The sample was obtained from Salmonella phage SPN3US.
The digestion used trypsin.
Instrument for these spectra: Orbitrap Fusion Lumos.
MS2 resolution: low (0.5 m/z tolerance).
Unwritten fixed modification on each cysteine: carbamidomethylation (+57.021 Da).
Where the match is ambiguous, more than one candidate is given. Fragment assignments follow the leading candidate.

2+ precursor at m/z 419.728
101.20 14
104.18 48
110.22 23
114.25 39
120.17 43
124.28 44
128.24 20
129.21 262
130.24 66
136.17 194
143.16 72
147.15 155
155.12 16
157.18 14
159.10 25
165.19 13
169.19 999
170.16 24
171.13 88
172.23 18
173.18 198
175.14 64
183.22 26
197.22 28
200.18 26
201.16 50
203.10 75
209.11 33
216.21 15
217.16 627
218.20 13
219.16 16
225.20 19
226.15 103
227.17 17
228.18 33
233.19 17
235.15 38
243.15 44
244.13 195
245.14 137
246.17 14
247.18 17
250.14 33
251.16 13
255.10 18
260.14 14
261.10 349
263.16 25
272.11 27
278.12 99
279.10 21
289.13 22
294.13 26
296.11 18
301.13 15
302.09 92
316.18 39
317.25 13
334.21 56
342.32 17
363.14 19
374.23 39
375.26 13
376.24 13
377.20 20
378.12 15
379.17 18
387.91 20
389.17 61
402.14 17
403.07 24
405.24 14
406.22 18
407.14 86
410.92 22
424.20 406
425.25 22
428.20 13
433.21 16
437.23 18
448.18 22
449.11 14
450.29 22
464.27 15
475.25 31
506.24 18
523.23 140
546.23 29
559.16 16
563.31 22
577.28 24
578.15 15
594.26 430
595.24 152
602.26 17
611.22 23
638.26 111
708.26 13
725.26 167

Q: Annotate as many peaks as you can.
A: {"147.15": "y1", "261.10": "y2", "424.20": "y3", "523.23": "y4", "594.26": "y5", "725.26": "y6", "316.18": "b3", "243.15": "y2-H2O", "244.13": "y2-NH3", "407.14": "y3-NH3", "577.28": "y5-NH3", "217.16": "a2", "136.17": "immonium Y", "425.25": "y3 iso1", "595.24": "y5 iso1"}

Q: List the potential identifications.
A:
1. LMAVYNK: 99%